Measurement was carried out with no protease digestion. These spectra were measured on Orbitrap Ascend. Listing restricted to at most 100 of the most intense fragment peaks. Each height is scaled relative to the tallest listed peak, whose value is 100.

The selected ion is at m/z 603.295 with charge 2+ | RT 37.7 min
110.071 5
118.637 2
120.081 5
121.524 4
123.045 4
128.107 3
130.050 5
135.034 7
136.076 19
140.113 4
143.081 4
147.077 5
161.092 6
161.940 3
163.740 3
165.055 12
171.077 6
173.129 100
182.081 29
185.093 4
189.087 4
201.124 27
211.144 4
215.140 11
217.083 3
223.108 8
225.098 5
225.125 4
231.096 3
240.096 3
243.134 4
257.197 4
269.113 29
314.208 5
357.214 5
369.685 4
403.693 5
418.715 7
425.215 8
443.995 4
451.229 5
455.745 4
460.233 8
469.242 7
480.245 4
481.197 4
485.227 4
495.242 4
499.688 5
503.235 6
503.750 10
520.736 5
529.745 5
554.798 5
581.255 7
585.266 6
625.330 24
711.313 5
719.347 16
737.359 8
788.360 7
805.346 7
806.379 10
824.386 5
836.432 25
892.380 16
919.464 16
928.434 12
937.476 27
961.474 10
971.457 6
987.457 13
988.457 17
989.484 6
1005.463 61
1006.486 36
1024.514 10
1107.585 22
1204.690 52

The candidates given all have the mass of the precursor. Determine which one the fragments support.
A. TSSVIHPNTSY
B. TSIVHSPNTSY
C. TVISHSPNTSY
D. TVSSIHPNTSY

Best fit: C

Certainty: confident, 99%
Explained peaks: y1 at 182.08, y2 at 269.11, y5 at 581.26, y7 at 805.35, y8 at 892.38, y9 at 1005.46, y9 2+ at 503.24, b2 at 201.12, b3 at 314.21, b6 at 625.33, b8 at 836.43, b8 2+ at 418.72, b9 at 937.48, b9 2+ at 469.24, b10 at 1024.51, y9-H2O at 987.46, b9-H2O at 919.46, b9-H2O 2+ at 460.23, b10-H2O 2+ at 503.75, a2 at 173.13, int TS-CO at 161.09, int TS-H2O at 171.08, int SP at 185.09, int TS at 189.09, int SH at 225.10, int ISHS at 425.22, imm(H) at 110.07, imm(Y) at 136.08